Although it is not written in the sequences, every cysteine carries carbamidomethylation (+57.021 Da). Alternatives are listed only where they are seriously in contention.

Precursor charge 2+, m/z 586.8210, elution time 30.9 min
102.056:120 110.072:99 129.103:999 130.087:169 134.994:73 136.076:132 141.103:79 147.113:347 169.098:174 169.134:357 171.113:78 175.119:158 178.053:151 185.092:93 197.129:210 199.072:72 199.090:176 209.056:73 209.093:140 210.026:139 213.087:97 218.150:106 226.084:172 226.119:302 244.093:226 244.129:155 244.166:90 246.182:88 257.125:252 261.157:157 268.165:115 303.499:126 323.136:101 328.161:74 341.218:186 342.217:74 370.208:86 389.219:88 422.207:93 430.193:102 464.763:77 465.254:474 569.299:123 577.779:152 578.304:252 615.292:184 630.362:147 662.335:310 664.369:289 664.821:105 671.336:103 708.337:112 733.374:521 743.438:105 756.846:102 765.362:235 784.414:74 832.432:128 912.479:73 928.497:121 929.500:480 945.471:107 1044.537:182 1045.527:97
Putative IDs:
1. KDADLGALQNK (prob. 99%)
Error: +6.6 ppm
Bonds covered: 8 of 10
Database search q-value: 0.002
From protein: Ketol-acid reductoisomerase (NADP(+)) (ilvC, A0ABT6TK08)
Position in protein: 9-19
Neutral mass: 1171.627 Da
Order not fixed by the main ion series: A3-D4, G6-A7
Annotation:
y1-H2O	129.103
y1-NH3	130.087
y1	147.113
b2-H2O	226.119
b2	244.129
y2	261.157
internal-GALQ	370.208
y3	389.219
b4	430.193
y9²⁺	465.254
p-NH3²⁺	578.304
y6	630.362
b7	671.336
y7	743.438
b8	784.414
b9	912.479
y9	929.500
y10	1044.537

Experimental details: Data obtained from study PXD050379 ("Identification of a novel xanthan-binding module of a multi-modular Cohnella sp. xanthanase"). The sample originates from Cohnella sp. Sample conditions: strain: 56 VKM B-36720; genome: JAZDQE000000000; material: culture supernatant (secretome); extract: in-gel tryptic digest. Protease: trypsin. These are HCD spectra acquired on Q Exactive HF.